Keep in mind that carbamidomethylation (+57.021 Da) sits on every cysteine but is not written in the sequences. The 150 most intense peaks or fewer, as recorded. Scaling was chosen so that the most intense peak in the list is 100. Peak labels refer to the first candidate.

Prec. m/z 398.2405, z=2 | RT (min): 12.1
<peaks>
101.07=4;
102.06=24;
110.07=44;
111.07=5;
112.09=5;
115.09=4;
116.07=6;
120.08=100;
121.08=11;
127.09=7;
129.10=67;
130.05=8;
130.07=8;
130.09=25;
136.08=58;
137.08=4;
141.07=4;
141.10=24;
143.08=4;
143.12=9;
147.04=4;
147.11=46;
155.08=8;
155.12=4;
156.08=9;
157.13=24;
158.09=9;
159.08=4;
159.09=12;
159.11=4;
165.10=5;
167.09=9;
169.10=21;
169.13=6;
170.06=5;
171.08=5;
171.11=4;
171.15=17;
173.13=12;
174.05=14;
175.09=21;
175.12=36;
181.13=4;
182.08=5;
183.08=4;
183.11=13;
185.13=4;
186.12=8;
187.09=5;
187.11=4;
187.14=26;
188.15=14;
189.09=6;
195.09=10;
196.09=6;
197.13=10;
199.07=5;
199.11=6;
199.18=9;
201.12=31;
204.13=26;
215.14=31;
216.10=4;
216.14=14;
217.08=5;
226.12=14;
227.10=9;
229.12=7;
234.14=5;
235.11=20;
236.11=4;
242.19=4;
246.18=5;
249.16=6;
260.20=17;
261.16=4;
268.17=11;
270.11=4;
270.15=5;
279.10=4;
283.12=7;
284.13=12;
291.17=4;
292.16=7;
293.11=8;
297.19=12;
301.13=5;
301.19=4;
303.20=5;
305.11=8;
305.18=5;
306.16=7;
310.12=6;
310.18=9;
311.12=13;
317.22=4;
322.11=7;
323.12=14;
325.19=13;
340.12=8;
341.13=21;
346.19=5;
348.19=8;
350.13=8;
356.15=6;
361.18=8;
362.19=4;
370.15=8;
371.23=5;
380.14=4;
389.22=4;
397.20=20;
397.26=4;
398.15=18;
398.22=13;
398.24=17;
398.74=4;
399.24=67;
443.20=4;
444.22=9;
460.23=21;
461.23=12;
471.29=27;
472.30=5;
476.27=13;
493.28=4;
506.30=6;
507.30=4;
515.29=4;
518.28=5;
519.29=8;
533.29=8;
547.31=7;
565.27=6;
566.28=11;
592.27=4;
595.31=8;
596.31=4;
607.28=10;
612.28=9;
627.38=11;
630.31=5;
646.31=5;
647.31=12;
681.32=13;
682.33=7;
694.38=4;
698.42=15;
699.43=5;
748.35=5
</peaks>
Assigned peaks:
147.11,y(1) +K
204.13,y(2) +G
303.20,y(3) +V
471.29,y(5) +PA
627.38,y(7) +GV
698.42,y(8) +A
169.10,b(2) +PA
226.12,b(3) +G
325.19,b(4) +V
493.28,b(6) +PA
129.10,y(1)-H2O
130.09,y(1)-NH3
186.12,y(2)-H2O
187.11,y(2)-NH3
141.10,a(2)
297.19,a(4)
398.24,p++
398.74,p++ isotope
472.30,y(5) isotope
699.43,y(8) isotope
Possible peptides: {"PAGVPAVGK": 0.99}
Error: +1.8 ppm
Backbone bonds with an ion: 7 of 8
Protein: Coatomer subunit gamma (At4g34450, Q0WW26)
Species: Arabidopsis thaliana
Measured neutral mass: 794.466 Da

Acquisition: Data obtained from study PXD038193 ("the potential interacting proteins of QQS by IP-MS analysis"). The sample derives from Arabidopsis thaliana. Sample details: material: anthers; time: flower stage 12-15; genotype: QQS overexpression (35S:QQS-GFP); extract: anti-GFP immunoprecipitation. Protease: trypsin. Which instrument and fragmentation? LTQ and HCD.